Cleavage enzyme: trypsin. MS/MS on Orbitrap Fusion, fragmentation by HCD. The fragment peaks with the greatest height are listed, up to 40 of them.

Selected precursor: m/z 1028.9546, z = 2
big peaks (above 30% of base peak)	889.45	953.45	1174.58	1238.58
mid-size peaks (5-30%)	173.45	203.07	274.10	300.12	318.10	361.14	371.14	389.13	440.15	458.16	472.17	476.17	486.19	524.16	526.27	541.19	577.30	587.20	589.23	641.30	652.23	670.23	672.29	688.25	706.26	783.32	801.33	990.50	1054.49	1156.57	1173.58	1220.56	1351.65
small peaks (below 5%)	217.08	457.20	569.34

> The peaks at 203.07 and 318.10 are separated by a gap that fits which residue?
The difference is 115.03, which corresponds to aspartate (D), residue mass 115.03.

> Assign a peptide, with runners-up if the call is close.
SDDASETIPSTPSQM[Oxidation]EFAK
Confidence in the match: 99%

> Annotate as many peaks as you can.
b2: 203.07
int. SE: 217.08
int. DAS: 274.10
b3: 318.10
b4: 389.13
b5-H2O: 458.16
b5: 476.17
b6-H2O: 587.20
int. PSQM[Oxidation]E: 589.23
y5: 641.30
b7-H2O: 688.25
b7: 706.26
b8-H2O: 801.33
y8-CH4SO: 889.45
y8: 953.45
y9-CH4SO: 990.50
y9: 1054.49
y11-CH4SO: 1174.58
y11-H2O: 1220.56
y11: 1238.58
y12: 1351.65